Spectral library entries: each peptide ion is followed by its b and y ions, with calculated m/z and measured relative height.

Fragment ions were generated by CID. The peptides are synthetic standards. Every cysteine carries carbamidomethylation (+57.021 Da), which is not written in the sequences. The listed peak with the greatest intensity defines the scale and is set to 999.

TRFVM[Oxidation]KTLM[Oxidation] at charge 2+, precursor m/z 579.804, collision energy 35
258.156;143 (b2+)
279.137;428 (y2+)
440.739;285 (b7++)
497.281;999 (b8++)
504.293;571 (b4+)
508.280;285 (y4+)
651.328;571 (b5+)
779.423;856 (b6+)
880.471;285 (b7+)
901.452;143 (y7+)
993.555;428 (b8+)

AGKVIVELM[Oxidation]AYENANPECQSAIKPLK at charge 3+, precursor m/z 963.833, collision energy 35
284.694;13 (b6++)
335.237;27 (y6++)
356.229;149 (b4+)
357.250;162 (y3+)
378.753;40 (y7++)
405.758;27 (b8++)
469.313;149 (b5+)
479.276;27 (b9++)
485.345;122 (y4+)
514.794;67 (b10++)
522.797;54 (y9++)
568.382;122 (b6+)
587.318;40 (y10++)
596.326;40 (b11++)
598.429;95 (y5+)
635.845;297 (y11++)
669.466;95 (y6+)
692.866;135 (y12++)
697.424;135 (b7+)
717.869;40 (b13++)
728.385;81 (y13++)
753.387;135 (b14++)
756.498;81 (y7+)
785.406;175 (y14++)
810.508;175 (b8+)
849.928;189 (y15++)
858.935;297 (b16++)
884.556;122 (y8+)
923.456;216 (b17++)
931.459;999 (y16++)
1003.471;13 (b18++)
1028.581;81 (b10+)
1040.495;364 (y18++)
1044.587;162 (y9+)
1067.501;54 (b19++)
1097.038;175 (y19++)
1111.017;54 (b20++)
1146.535;81 (b21++)
1161.559;472 (y20++)
1191.644;54 (b11+)
1203.077;203 (b22++)
1211.093;810 (y21++)
1267.635;837 (y22++)
1270.682;338 (y11+)
1315.651;40 (b24++)
1317.169;419 (y23++)
1320.687;175 (b12+)
1372.193;122 (b25++)
1381.217;40 (y24++)
1384.725;95 (y12+)
1455.762;27 (y13+)
1505.767;67 (b14+)
1569.805;40 (y14+)
1619.810;40 (b15+)

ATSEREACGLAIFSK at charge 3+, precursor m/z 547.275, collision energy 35
173.092;30 (b2+)
373.177;30 (b7++)
381.213;60 (y3+)
448.239;60 (y8++)
453.193;100 (b8++)
481.703;40 (b9++)
494.297;100 (y4+)
538.245;60 (b10++)
565.334;250 (y5+)
573.764;70 (b11++)
626.329;30 (y11++)
630.306;20 (b12++)
674.310;10 (b6+)
678.419;30 (y6+)
690.851;60 (y12++)
703.840;20 (b13++)
734.367;999 (y13++)
735.440;270 (y7+)
745.348;30 (b7+)
747.356;20 (b14++)
784.891;40 (y14++)
895.471;40 (y8+)
962.400;20 (b9+)

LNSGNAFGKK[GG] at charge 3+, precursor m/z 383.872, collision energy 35
223.640;20 (y3++)
228.134;290 (b2+)
261.156;30 (y1+)
297.174;170 (y4++)
315.166;40 (b3+)
332.692;60 (y5++)
372.188;559 (b4+)
389.251;40 (y2+)
389.714;20 (y6++)
418.225;70 (y7++)
445.230;20 (b9++)
446.272;380 (y3+)
461.741;999 (y8++)
486.231;60 (b5+)
518.762;500 (y9++)
557.268;120 (b6+)
593.341;170 (y4+)
664.378;30 (y5+)

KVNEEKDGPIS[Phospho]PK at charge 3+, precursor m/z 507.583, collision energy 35
147.113;20 (y1+)
228.171;70 (b2+)
244.166;999 (y2+)
262.628;40 (y4++)
311.154;160 (y5++)
339.665;110 (y6++)
342.214;40 (b3+)
364.701;50 (b6++)
397.178;80 (y7++)
411.164;370 (y3+)
422.214;589 (b7++)
450.725;190 (b8++)
461.226;170 (y8++)
471.256;450 (b4+)
499.251;190 (b9++)
524.248;110 (y4+)
525.747;240 (y9++)
555.793;100 (b10++)
590.268;959 (y10++)
600.299;240 (b5+)
621.301;220 (y5+)
639.292;270 (b11++)
647.290;430 (y11++)
678.322;440 (y6+)
687.819;150 (b12++)
696.824;789 (y12++)
728.394;150 (b6+)
793.349;290 (y7+)
843.421;30 (b7+)
900.442;20 (b8+)
921.444;30 (y8+)
1050.487;10 (y9+)
1110.579;10 (b10+)

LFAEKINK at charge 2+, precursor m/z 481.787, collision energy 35
147.113;40 (y1+)
261.160;300 (b2+)
316.192;10 (y5++)
332.197;50 (b3+)
351.713;200 (b6++)
374.240;80 (y3+)
408.734;20 (b7++)
425.245;460 (y7++)
461.239;60 (b4+)
502.335;90 (y4+)
589.334;20 (b5+)
631.377;120 (y5+)
702.419;999 (b6+)
816.461;70 (b7+)
849.483;50 (y7+)

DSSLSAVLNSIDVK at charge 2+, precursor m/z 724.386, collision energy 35
246.181;125 (y2+)
290.098;50 (b3+)
361.208;200 (y3+)
403.182;100 (b4+)
474.292;225 (y4+)
490.214;75 (b5+)
523.298;50 (y10++)
561.251;500 (b6+)
579.840;50 (y11++)
623.356;425 (y12++)
660.320;674 (b7+)
666.872;100 (y13++)
675.367;999 (y6+)
773.404;475 (b8+)
788.451;724 (y7+)
887.447;774 (b9+)
958.557;275 (y9+)
974.479;325 (b10+)
1045.589;599 (y10+)
1087.563;200 (b11+)
1158.673;50 (y11+)
1202.590;175 (b12+)
1301.658;425 (b13+)

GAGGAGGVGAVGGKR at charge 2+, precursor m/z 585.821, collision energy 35
175.119;40 (y1+)
186.087;30 (b3+)
243.109;60 (b4+)
303.214;40 (y2+)
314.146;140 (b5+)
322.696;20 (y7++)
360.235;90 (y3+)
371.167;70 (b6+)
372.230;50 (y8++)
400.741;50 (y9++)
417.257;320 (y4+)
428.189;80 (b7+)
429.251;360 (y10++)
464.770;250 (y11++)
493.281;400 (y12++)
498.765;160 (b14++)
516.325;240 (y5+)
521.791;929 (y13++)
527.257;130 (b8+)
557.310;190 (y14++)
644.384;999 (y7+)
655.316;40 (b10+)
743.452;310 (y8+)
754.384;100 (b11+)
800.474;270 (y9+)
811.406;50 (b12+)
857.495;689 (y10+)
868.427;30 (b13+)
928.532;50 (y11+)
985.554;100 (y12+)
996.522;50 (b14+)
1042.575;60 (y13+)